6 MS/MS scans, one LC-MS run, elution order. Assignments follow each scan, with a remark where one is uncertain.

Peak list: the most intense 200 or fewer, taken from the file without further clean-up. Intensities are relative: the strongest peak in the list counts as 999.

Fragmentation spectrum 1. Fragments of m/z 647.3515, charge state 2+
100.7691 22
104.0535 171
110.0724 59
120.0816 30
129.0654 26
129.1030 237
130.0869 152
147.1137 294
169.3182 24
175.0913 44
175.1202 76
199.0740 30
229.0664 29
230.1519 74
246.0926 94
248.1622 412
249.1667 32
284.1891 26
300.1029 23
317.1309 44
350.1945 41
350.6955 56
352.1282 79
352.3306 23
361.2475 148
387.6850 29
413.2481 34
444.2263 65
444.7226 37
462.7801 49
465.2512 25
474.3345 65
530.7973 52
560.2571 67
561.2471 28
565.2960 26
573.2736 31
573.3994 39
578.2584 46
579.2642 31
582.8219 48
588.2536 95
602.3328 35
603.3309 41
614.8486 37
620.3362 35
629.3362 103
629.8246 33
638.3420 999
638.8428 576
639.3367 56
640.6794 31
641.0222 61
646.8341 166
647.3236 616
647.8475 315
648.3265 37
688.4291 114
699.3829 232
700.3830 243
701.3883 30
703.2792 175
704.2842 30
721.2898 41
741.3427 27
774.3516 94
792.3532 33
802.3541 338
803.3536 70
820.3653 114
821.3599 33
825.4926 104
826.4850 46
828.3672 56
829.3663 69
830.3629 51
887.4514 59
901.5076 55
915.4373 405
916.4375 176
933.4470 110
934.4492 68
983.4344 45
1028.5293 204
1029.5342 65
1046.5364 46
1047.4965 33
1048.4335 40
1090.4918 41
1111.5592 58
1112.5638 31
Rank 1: ESH[Oxidation]VHDVIITK
Confidence in the match: 0.75
Ions assigned: 110.0724 [immonium H], 129.1030 [y1-H2O], 130.0869 [y1-NH3], 147.1137 [y1], 199.0740 [b2-H2O], 230.1519 [y2-H2O], 248.1622 [y2], 249.1667 [y2 M+1], 352.1282 [b3-H2O], 361.2475 [y3], 413.2481 [y7++], 462.7801 [y8++], 465.2512 [int HDVI], 474.3345 [y4], 530.7973 [y9-NH3++], 565.2960 [b10-H2O++], 573.3994 [y5], 582.8219 [y10++], 588.2536 [b5-H2O], 638.3420 [prec-H2O++], 638.8428 [prec-H2O++ M+1], 688.4291 [y6], 703.2792 [b6-H2O], 704.2842 [b6-H2O M+1], 721.2898 [b6], 802.3541 [b7-H2O], 803.3536 [b7-H2O M+1], 820.3653 [b7], 825.4926 [y7], 915.4373 [b8-H2O], 916.4375 [b8-H2O M+1], 933.4470 [b8], 934.4492 [b8 M+1], 1028.5293 [b9-H2O], 1029.5342 [b9-H2O M+1], 1046.5364 [b9]

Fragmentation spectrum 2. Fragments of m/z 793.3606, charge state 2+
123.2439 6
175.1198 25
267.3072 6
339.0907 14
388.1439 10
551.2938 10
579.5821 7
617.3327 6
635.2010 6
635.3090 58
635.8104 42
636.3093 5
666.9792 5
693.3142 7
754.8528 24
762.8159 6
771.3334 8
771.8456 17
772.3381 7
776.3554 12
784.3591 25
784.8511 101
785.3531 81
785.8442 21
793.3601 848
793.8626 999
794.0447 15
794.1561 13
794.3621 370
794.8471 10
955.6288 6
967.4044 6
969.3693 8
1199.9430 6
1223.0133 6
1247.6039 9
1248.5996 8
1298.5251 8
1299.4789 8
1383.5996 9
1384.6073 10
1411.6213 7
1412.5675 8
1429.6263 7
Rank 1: NSDALTSEETNNIR with a sodium ion in place of a proton (+21.982 Da) (unlocalised)
Confidence in the match: 0.25
Ions assigned: 175.1198 [y1], 339.0907 [b3], 617.3327 [y5], 784.3591 [prec-H2O++], 784.8511 [prec-NH3++], 785.3531 [prec-NH3++ M+1], 969.3693 [b9], 1247.6039 [y11], 1248.5996 [y11 M+1], 1298.5251 [b12], 1383.5996 [a13], 1384.6073 [y12], 1411.6213 [b13]

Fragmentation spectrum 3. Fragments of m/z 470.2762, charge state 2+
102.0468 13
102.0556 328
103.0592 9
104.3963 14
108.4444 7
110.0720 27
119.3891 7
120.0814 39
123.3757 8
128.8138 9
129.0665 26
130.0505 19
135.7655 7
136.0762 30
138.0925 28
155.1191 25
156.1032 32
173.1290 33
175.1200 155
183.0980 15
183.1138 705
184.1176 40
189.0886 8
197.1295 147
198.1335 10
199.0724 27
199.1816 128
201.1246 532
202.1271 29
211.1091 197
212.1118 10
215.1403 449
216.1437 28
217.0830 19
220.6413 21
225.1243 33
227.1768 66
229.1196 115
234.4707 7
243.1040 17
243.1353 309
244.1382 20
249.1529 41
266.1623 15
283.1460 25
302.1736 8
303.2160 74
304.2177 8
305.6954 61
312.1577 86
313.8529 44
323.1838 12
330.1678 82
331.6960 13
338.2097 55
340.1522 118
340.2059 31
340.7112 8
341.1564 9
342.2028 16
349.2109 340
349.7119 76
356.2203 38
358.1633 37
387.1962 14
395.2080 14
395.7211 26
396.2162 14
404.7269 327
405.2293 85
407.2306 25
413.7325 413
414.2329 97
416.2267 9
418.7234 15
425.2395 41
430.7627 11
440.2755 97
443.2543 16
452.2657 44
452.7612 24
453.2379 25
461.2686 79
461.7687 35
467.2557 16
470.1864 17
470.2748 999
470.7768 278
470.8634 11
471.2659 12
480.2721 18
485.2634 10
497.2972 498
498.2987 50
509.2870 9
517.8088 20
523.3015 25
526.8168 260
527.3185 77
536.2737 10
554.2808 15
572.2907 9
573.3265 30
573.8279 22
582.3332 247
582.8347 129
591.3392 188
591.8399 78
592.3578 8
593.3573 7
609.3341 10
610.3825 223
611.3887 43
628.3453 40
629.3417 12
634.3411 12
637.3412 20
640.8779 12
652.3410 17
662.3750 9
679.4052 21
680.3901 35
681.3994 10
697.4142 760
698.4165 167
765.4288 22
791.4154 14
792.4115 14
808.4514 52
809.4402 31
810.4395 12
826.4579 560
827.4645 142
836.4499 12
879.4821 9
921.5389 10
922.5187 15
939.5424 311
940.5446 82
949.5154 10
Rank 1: LESLGHKR
Confidence in the match: 0.99
Intensity explained: 75% | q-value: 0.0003 | Order taken from the database: none
Ions assigned: 102.0556 [immonium E], 103.0592 [immonium E M+1], 110.0720 [immonium H], 173.1290 [int SL-CO], 175.1200 [y1], 183.1138 [int SL-H2O], 184.1176 [int SL-H2O M+1], 189.0886 [int ES-CO], 199.0724 [int ES-H2O], 201.1246 [int SL], 202.1271 [int SL M+1], 215.1403 [a2], 216.1437 [a2 M+1], 217.0830 [int ES], 225.1243 [b2-H2O], 243.1353 [b2], 244.1382 [b2 M+1], 249.1529 [y4++], 266.1623 [int HK], 302.1736 [a3], 303.2160 [y2], 304.2177 [y2 M+1], 305.6954 [y5++], 312.1577 [b3-H2O], 323.1838 [int GHK], 330.1678 [b3], 340.2059 [y6-H2O++], 340.7112 [y6-H2O++ M+1], 349.2109 [y6++], 349.7119 [y6++ M+1], 395.2080 [int SLGH], 404.7269 [y7-H2O++], 405.2293 [y7-H2O++ M+1], 413.7325 [y7++], 414.2329 [y7++ M+1], 425.2395 [b4-H2O], 440.2755 [y3], 443.2543 [b4], 461.2686 [prec-H2O++], 461.7687 [prec-H2O++ M+1], 470.2748 [prec++], 470.7768 [prec++ M+1], 480.2721 [y4-NH3], 497.2972 [y4], 498.2987 [y4 M+1], 610.3825 [y5], 611.3887 [y5 M+1], 679.4052 [y6-H2O], 680.3901 [y6-NH3], 681.3994 [y6-NH3 M+1], 697.4142 [y6], 698.4165 [y6 M+1], 765.4288 [b7], 808.4514 [y7-H2O], 826.4579 [y7], 827.4645 [y7 M+1], 939.5424 [prec], 940.5446 [prec M+1]

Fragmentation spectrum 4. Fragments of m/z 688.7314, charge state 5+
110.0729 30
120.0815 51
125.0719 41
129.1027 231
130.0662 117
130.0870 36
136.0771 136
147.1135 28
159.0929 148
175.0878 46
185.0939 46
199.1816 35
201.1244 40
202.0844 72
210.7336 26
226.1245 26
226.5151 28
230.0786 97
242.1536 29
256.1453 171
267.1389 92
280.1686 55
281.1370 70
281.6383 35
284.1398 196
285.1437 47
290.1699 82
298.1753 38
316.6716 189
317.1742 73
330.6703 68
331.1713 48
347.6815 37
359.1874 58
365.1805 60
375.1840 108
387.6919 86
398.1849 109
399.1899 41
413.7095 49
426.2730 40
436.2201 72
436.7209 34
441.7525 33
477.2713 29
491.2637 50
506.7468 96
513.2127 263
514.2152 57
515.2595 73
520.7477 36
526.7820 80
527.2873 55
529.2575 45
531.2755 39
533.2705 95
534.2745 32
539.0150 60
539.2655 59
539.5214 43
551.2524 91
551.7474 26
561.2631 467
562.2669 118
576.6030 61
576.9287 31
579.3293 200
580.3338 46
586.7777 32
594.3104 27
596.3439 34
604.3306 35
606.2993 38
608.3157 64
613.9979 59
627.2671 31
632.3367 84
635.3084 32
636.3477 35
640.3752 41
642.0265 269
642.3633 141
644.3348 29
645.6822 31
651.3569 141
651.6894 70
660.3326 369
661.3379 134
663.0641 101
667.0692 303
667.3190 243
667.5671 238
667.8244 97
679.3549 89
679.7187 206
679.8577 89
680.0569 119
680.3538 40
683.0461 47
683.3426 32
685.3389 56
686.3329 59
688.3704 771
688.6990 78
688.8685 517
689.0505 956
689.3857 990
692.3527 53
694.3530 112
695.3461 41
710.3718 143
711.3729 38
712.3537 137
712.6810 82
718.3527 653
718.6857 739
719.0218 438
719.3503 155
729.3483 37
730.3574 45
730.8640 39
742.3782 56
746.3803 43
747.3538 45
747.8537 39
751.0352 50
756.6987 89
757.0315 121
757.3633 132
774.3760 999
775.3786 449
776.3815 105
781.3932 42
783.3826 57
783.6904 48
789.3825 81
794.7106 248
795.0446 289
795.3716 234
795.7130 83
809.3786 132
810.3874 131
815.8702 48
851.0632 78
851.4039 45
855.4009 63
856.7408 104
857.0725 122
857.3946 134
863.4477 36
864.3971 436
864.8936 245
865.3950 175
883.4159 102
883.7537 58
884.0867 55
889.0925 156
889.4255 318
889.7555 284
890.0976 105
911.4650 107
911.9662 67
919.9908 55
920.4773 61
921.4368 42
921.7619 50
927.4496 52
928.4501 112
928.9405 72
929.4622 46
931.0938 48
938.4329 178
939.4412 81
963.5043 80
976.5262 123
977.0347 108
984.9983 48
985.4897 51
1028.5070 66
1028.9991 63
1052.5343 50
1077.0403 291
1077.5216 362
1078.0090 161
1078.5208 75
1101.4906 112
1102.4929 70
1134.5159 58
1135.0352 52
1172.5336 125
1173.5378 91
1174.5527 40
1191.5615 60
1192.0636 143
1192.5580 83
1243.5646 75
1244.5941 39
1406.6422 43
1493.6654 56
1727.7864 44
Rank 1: RAM[Oxidation]WVNPWNDPSIKPHSYAAYEDDFREK picked at isotope +1
Confidence in the match: 0.65
Also possible: RAMW[Oxidation]VNPWNDPSIKPHSYAAYEDDFREK picked at isotope +1 [0.30]
The site of the modification is ambiguous.
Ions assigned for the leading candidate: 110.0729 [immonium H], 120.0815 [immonium F], 129.1027 [y1-H2O], 130.0662 [y2-NH3++], 130.0870 [y1-NH3], 136.0771 [immonium Y], 147.1135 [y1], 159.0929 [immonium W], 185.0939 [int PS], 201.1244 [int SI], 202.0844 [int ND-CO], 230.0786 [int ND], 256.1453 [int PW-CO], 281.1370 [b4++], 281.6383 [b4++ M+1], 284.1398 [int PW], 285.1437 [int PW M+1], 290.1699 [y4++], 330.6703 [b5++], 331.1713 [b5++ M+1], 347.6815 [y5++], 375.1840 [b3], 387.6919 [b6++], 398.1849 [int NPW], 399.1899 [int NPW M+1], 426.2730 [int PSIK], 436.2201 [b7++], 436.7209 [b7++ M+1], 513.2127 [int PWND], 514.2152 [int PWND M+1], 520.7477 [b8-NH3++], 529.2575 [b8++], 533.2705 [a4], 534.2745 [a4 M+1], 551.2524 [y8++], 561.2631 [b4], 562.2669 [b4 M+1], 576.6030 [y14+++], 579.3293 [y4], 580.3338 [y4 M+1], 586.7777 [y9++], 632.3367 [a5], 660.3326 [b5], 661.3379 [b5 M+1], 694.3530 [y5], 718.3527 [y18+++], 718.6857 [y18+++ M+1], 719.0218 [y18+++ M+2], 719.3503 [y18+++ M+3], 746.3803 [a6], 756.6987 [y19+++], 757.0315 [y19+++ M+1], 757.3633 [y19+++ M+2], 774.3760 [b6], 775.3786 [b6 M+1], 776.3815 [b6 M+2], 783.3826 [b13-H2O++], 794.7106 [y20+++], 795.0446 [y20+++ M+1], 809.3786 [y6], 810.3874 [y6 M+1], 815.8702 [y13++], 855.4009 [y14-H2O++], 856.7408 [y21+++], 857.0725 [y21+++ M+1], 864.3971 [y14++], 864.8936 [y14++ M+1], 865.3950 [y14++ M+2], 889.0925 [y22+++], 889.4255 [y22+++ M+1], 889.7555 [y22+++ M+2], 890.0976 [y22+++ M+3], 928.4501 [y15++], 938.4329 [y7], 939.4412 [y7 M+1], 984.9983 [y16++], 1028.5070 [y17++], 1077.0403 [y18++], 1101.4906 [y8], 1102.4929 [y8 M+1], 1172.5336 [y9], 1173.5378 [y9 M+1], 1191.5615 [y20++], 1192.0636 [y20++ M+1], 1192.5580 [y20++ M+2], 1243.5646 [y10], 1406.6422 [y11], 1493.6654 [y12], 1727.7864 [y14]

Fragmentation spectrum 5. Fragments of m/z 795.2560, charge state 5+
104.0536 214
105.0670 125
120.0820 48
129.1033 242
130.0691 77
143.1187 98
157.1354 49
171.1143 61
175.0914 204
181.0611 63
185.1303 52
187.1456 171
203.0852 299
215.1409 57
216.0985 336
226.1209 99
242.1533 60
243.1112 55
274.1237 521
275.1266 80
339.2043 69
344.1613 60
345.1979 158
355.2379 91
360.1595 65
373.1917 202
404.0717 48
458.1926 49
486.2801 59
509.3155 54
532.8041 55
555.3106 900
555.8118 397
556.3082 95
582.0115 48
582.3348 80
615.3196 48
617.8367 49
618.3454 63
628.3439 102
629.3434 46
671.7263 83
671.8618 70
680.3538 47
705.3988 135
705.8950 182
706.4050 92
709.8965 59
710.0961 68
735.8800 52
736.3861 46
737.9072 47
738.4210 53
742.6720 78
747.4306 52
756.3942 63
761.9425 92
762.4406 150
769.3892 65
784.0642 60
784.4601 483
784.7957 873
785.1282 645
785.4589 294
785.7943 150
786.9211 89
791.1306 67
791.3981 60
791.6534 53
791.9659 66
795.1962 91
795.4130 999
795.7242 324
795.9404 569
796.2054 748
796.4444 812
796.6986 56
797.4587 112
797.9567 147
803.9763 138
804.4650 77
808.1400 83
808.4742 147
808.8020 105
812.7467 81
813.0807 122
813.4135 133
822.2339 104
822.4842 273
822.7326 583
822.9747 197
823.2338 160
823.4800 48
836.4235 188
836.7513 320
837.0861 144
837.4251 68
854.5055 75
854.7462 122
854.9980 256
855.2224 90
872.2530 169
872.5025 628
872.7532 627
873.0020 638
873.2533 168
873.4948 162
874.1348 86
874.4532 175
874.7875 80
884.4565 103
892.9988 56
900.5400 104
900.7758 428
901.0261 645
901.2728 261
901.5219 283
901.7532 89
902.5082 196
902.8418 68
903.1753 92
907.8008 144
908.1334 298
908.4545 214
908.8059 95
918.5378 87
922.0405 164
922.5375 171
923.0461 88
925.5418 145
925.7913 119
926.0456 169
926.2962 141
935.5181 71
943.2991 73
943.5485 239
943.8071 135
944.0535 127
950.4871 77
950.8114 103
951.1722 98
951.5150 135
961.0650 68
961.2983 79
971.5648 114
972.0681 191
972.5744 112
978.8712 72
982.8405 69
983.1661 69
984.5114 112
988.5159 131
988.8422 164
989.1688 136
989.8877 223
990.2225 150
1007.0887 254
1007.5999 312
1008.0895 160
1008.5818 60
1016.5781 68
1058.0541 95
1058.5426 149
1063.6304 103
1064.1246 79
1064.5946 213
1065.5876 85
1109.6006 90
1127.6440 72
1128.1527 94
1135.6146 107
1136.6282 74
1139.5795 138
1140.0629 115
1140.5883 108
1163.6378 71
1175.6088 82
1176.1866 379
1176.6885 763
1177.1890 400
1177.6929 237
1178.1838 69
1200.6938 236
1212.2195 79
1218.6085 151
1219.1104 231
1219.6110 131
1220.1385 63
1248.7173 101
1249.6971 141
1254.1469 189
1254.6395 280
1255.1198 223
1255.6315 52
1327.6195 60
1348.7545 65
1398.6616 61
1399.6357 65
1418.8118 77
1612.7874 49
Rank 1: MAAVLAEPRPELSALAPQLAVVHINPEKIREVIGPGGK picked at isotope +1
Confidence in the match: 0.90
Intensity explained: 28% | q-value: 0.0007 | Order taken from the database: M1-A2, A6-L15, P17-Q18, N25-K38
Ions assigned: 104.0536 [immonium M], 129.1033 [y1-H2O], 175.0914 [a2], 203.0852 [b2], 242.1533 [int AAV], 274.1237 [b3], 275.1266 [b3 M+1], 339.2043 [int PQL], 345.1979 [a4], 355.2379 [int AAVL], 373.1917 [b4], 486.2801 [b5], 671.7263 [y19+++], 738.4210 [y8-H2O], 747.4306 [y14++], 784.4601 [y22+++], 784.7957 [y22+++ M+1], 785.1282 [y22+++ M+2], 785.4589 [y22+++ M+3], 791.6534 [prec-NH3^5], 803.9763 [y15++], 808.1400 [y23+++], 808.4742 [y23+++ M+1], 808.8020 [y23+++ M+2], 872.5025 [y16++], 873.0020 [y16++ M+1], 922.0405 [y17++], 922.5375 [y17++ M+1], 923.0461 [y17++ M+2], 971.5648 [y18++], 972.0681 [y18++ M+1], 972.5744 [y18++ M+2], 1007.0887 [y19++], 1063.6304 [y20++], 1064.1246 [y20++ M+1], 1176.1866 [y22++], 1176.6885 [y22++ M+1], 1177.1890 [y22++ M+2], 1177.6929 [y22++ M+3]

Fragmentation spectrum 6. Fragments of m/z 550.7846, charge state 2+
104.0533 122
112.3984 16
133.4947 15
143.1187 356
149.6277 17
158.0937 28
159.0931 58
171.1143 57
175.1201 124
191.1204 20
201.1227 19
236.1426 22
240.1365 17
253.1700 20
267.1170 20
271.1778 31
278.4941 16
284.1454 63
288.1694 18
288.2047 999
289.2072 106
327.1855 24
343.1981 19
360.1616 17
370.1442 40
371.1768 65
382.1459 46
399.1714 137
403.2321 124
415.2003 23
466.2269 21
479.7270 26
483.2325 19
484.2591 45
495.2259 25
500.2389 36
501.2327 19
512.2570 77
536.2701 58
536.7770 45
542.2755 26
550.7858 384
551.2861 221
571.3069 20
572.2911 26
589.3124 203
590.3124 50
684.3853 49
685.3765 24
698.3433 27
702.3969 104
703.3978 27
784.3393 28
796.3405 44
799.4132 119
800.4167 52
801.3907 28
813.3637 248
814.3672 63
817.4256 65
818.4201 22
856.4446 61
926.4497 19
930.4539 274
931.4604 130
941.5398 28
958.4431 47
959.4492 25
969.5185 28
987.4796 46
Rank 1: unidentified

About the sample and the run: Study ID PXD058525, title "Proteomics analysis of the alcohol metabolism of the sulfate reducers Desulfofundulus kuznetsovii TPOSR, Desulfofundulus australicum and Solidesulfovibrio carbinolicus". Sample conditions: material: cells; genotype: wild type; treatment: electron donor: ethanol; dose: 20 mM; medium: sulfate basal medium with cobalt and vitamin B12; time: mid-exponential phase. Proteins were cut into peptides with trypsin. MS instrument: Orbitrap Exploris 480 | fragmentation: HCD.